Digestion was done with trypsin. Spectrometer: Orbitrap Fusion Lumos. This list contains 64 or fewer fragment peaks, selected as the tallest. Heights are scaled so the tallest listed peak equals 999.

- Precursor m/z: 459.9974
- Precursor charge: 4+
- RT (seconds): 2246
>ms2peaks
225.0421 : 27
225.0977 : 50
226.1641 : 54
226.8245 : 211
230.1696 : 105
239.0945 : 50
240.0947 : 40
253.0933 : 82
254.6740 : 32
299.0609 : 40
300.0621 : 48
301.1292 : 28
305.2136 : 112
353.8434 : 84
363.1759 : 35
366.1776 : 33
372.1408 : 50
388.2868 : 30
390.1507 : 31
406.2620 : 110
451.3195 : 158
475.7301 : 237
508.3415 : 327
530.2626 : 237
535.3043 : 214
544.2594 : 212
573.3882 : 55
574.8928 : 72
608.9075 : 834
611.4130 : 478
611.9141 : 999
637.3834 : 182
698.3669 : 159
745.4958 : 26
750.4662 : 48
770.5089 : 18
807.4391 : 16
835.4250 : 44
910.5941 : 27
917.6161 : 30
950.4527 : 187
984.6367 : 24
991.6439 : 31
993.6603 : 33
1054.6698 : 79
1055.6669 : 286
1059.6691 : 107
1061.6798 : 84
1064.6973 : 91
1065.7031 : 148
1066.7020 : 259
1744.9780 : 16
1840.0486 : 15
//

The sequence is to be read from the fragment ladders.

The uncharged mass of the precursor at m/z 459.9974 (4+) is 1835.960 Da.

Here is the y series, read from the C-terminus and starting from water plus a proton (19.018):
y1 451.3195: +432.3017 = K(+304.21)
y2 508.3415: +57.0220 = G
y3 637.3834: +129.0419 = E
y4 750.4662: +113.0828 = L/I
Gap from the last y ion to MH+: 1086.50 = a gap of unknown composition

b series, read from the N-terminus, beginning at a proton (1.007):
b1 406.2620: +405.2547 = T with the terminal +304.21
b2 535.3043: +129.0423 = E
b3 698.3669: +163.0626 = Y
b4 835.4250: +137.0581 = H
b5 950.4527: +115.0277 = D

From b 950.4527, y 750.4662 and the neutral mass: 137.06 = H

The peptide matched here is (+304.21)-TEYHDHLEGK(+304.21); its mass is calculated as 1835.966 Da. The steps do not tell L from I, so the letters chosen there are not shown by the ladders.

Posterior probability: 99%
Fragment matches:
mz,ion
508.3415,y2+
475.7301,b5++
535.3043,b2+
544.2594,b6++
950.4527,b5+
637.3834,y3+
698.3669,b3+
451.3195,y1+
305.2136,cleaved tag
406.2620,b1+
226.1641,y1++
750.4662,y4+
835.4250,b4+
363.1759,b6+++
366.1776,internal-DHL
254.6740,y2++
390.1507,internal-HDH